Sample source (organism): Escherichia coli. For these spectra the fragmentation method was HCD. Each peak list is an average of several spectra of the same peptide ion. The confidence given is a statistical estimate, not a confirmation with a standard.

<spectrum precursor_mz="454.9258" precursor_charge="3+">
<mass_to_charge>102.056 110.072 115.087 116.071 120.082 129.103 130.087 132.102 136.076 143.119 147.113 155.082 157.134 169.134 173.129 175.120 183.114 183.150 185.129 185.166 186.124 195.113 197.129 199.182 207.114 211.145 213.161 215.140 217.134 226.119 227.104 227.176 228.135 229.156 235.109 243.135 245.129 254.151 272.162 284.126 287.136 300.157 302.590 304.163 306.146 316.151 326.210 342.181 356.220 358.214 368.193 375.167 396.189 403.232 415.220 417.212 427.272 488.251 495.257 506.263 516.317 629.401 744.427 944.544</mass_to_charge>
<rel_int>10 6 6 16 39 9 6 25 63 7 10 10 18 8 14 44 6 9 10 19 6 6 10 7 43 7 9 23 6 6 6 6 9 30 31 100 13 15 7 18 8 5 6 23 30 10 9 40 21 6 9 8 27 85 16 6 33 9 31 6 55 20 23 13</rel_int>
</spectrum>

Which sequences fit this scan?
AYALSIDLLVER
Probability: 99%

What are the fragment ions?
403.232: y3, 136.076: imm. Y, 516.317: y4, 175.120: y1, 207.114: a2, 235.109: b2, 306.146: b3, 744.427: y6, 304.163: y2, 629.401: y5, 254.151: int. ALS-H2O, 944.544: y8, 102.056: imm. E, 316.151: int. SID, 488.251: b5-H2O, 287.136: y2-NH3, 272.162: int. ALS, 506.263: b5